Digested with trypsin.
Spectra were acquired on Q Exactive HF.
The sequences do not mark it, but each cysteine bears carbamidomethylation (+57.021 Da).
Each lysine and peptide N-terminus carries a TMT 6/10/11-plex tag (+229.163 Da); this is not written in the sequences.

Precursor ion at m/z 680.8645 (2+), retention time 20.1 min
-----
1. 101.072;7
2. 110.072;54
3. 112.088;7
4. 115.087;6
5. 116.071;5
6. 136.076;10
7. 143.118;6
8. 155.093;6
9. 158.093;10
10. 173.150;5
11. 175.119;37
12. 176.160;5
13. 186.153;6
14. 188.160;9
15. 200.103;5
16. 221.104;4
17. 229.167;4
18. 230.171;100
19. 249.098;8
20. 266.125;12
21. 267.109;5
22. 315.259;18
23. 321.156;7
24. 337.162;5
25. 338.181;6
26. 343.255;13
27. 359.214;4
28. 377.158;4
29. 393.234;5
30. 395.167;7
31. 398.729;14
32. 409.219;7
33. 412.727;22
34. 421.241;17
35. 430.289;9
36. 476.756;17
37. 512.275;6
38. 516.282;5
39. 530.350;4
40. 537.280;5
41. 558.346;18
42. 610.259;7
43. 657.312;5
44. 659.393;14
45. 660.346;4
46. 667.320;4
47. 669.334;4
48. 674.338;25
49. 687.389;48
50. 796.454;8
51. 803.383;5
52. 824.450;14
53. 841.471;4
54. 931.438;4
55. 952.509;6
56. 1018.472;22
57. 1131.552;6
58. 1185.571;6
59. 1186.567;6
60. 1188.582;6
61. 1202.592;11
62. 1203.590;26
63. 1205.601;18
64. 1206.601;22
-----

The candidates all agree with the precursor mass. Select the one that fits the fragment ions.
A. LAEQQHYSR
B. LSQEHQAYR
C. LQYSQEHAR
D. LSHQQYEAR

B
A count of matched b and y ions gives 3 for A, 17 for B, 3 for C and 5 for D.

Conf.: 99%
Identified fragments: 101.072 [imm(Q)] | 110.072 [imm(H)] | 112.088 [imm(R-NH3)] | 136.076 [imm(Y)] | 158.093 [y1-NH3] | 175.119 [y1] | 200.103 [int QA] | 230.171 [tag ion] | 249.098 [int EH-H2O] | 266.125 [int HQ] | 267.109 [int EH] | 315.259 [a1] | 321.156 [y2-NH3] | 337.162 [int HQA] | 338.181 [y2] | 343.255 [b1] | 377.158 [int QEH-H2O] | 395.167 [int QEH] | 409.219 [y3] | 412.727 [b5++] | 430.289 [b2] | 476.756 [b6++] | 512.275 [b7++] | 530.350 [a3] | 537.280 [y4] | 558.346 [b3] | 657.312 [y5-NH3] | 659.393 [a4] | 674.338 [y5] | 687.389 [b4] | 796.454 [a5] | 803.383 [y6] | 824.450 [b5] | 931.438 [y7] | 952.509 [b6] | 1018.472 [y8]